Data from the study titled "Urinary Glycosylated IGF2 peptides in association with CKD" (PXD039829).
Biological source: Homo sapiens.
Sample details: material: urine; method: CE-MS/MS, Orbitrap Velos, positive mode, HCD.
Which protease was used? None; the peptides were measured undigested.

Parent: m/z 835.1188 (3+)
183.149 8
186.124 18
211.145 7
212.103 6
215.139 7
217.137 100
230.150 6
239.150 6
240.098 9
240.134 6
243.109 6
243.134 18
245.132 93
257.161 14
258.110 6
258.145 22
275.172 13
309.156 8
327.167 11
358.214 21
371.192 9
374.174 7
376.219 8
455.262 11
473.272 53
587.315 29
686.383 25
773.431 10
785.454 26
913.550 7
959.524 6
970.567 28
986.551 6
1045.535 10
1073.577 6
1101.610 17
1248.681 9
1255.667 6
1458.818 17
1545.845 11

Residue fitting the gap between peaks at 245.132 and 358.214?
Delta = 113.082; match: leucine or isoleucine (L/I) (residue mass 113.084).

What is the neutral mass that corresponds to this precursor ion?
Taking the proton mass 1.00728 off the m/z and then multiplying by 3 gives 2502.335 Da.

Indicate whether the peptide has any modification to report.
No, there is none to report.

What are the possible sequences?
#1 LMIEQNTKSPLFMGKVVNPTQK | 99%

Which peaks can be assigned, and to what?
275.17 y2+
376.22 y3+
473.27 y4+
587.32 y5+
686.38 y6+
785.45 y7+
913.55 y8+
970.57 y9+
1101.61 y10+
1248.68 y11+
1458.82 y13+
1545.85 y14+
773.43 y14++
1073.58 y19++
245.13 b2+
358.21 b3+
1045.54 b9+
1255.67 b11+
257.16 y2-H2O+
258.15 y2-NH3+
455.26 y4-H2O+
217.14 a2+
183.15 int. PL-CO
186.12 int. GK
211.15 int. PL
212.10 int. NP
215.14 int. IE-CO
230.15 int. TK
240.10 int. EQ-H2O
243.11 int. QN
243.13 int. IE
258.11 int. EQ
309.16 int. PTQ-H2O
327.17 int. PTQ
371.19 int. IEQ
374.17 int. MIE

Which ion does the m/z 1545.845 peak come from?
m/z 1545.845 is identified as y14+, representing the last 14 residues (SPLFMGKVVNPTQK), charge 1+.

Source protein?
Alpha-1-antitrypsin (SERPINA1, P01009), residues 397 to 418.

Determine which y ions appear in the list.
y2, y3, y4, y5, y6, y7, y8, y9, y10, y11, y13, y14 and y19.

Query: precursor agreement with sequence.
Calculated m/z: 835.1186; error: +0.3 ppm.